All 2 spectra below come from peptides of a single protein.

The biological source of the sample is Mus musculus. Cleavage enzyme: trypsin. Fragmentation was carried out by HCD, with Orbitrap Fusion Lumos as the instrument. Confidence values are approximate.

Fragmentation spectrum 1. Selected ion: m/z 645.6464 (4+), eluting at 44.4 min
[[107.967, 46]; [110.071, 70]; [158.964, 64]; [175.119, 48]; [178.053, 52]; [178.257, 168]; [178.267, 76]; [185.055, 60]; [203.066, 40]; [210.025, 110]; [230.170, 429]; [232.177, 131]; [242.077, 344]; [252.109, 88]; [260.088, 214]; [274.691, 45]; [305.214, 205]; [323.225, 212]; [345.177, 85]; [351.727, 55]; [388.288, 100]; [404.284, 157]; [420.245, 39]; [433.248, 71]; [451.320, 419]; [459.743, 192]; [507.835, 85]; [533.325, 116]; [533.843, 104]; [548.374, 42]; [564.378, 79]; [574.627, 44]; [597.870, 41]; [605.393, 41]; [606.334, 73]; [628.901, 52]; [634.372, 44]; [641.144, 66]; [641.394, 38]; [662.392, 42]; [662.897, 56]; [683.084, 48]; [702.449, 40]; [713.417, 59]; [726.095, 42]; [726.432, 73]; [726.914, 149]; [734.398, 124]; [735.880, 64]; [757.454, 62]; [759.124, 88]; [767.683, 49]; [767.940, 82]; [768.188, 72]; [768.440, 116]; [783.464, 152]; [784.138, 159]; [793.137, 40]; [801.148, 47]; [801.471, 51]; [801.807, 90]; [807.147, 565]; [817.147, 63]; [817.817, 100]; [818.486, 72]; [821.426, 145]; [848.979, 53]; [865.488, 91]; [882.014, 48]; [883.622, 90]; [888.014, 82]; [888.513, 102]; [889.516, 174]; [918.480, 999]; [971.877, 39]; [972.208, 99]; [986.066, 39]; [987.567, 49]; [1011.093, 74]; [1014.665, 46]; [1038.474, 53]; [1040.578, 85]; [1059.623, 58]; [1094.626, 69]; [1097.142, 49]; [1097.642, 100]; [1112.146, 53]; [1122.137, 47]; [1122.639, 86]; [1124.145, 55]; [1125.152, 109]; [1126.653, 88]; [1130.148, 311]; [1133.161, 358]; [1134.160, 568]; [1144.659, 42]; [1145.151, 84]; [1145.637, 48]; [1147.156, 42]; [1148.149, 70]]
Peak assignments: cleaved tag at 305.214, b1 at 404.284, y1 at 451.320, y3²⁺ at 507.835, b2 at 533.325, b4²⁺ at 533.843, y4²⁺ at 564.378, b5²⁺ at 597.870, y5²⁺ at 628.901, b3 at 634.372, prec-H2O⁴⁺ at 641.144, prec-NH3⁴⁺ at 641.394, b6²⁺ at 662.392, b6²⁺ iso1 at 662.897, y9³⁺ at 683.084, y10³⁺ at 726.095, y10³⁺ iso1 at 726.432, b7²⁺ at 726.914, y7²⁺ at 757.454, b8²⁺ at 783.464, b9²⁺ at 848.979, y2 at 883.622, y3 at 1014.665
Candidate sequences: {"(+304.21)-VETK(+304.21)QEEIMK(+304.21)K(+304.21)": "99%"}

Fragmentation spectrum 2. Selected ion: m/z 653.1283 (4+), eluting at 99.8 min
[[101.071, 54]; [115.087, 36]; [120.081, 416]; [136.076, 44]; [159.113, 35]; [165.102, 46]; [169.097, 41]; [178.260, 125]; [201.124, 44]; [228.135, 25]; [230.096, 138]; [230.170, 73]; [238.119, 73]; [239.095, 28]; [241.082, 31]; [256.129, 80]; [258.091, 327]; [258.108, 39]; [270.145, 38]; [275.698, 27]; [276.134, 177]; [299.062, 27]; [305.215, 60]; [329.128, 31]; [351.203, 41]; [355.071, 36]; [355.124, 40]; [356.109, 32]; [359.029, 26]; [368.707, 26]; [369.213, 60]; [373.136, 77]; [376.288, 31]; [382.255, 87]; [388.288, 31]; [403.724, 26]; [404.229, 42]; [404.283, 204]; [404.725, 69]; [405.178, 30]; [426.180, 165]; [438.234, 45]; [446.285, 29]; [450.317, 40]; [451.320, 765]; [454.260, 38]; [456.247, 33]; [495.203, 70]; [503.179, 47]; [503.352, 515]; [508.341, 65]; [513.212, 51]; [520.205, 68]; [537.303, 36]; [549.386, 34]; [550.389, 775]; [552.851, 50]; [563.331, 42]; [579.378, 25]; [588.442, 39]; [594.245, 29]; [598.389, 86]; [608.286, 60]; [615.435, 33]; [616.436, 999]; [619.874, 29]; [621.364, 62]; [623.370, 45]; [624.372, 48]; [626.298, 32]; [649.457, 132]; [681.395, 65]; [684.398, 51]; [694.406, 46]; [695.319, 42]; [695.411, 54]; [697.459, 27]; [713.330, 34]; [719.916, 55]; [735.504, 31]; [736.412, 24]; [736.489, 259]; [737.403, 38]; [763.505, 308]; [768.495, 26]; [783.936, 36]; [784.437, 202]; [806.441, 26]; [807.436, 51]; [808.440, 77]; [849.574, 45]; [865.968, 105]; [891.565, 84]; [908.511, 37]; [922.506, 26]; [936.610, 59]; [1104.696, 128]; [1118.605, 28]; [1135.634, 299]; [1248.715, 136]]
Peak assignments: imm(Q) at 101.071, imm(F) at 120.081, PA internal at 169.097, SL internal at 201.124, PC(+57.02)-CO internal at 230.096, PAS-H2O internal at 238.119, PAS internal at 256.129, PC(+57.02) internal at 258.091, QE internal at 258.108, y2²⁺ at 275.698, FQ internal at 276.134, cleaved tag at 305.215, C(+57.02)PA internal at 329.128, QED-H2O internal at 355.124, PASL internal at 369.213, QED internal at 373.136, a1 at 376.288, b1 at 404.283, FQE internal at 405.178, PC(+57.02)PA internal at 426.180, y1 at 451.320, PASLS internal at 456.247, b2 at 503.352, PC(+57.02)PAS internal at 513.212, FQED internal at 520.205, y2 at 550.389, y8²⁺ at 552.851, a3 at 588.442, b3 at 616.436, PC(+57.02)PASL internal at 626.298, y3 at 649.457, y10²⁺ at 681.395, y4 at 736.489, b4 at 763.505, y5 at 849.574, b5 at 891.565, y6 at 936.610, y8 at 1104.696, b7-NH3 at 1118.605, b7 at 1135.634, b8 at 1248.715
Candidate sequences: {"(+304.21)-VVIFQEDIPC(+57.02)PASLSVVK(+304.21)": "99%"}

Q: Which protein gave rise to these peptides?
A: Caveolae-associated protein 4 (Cavin4, A2AMM0).

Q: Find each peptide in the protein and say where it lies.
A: VETKQEEIMKK (117-127), VVIFQEDIPCPASLSVVK (132-149).

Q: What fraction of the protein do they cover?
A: That is 29 of 362 residues, so 8%.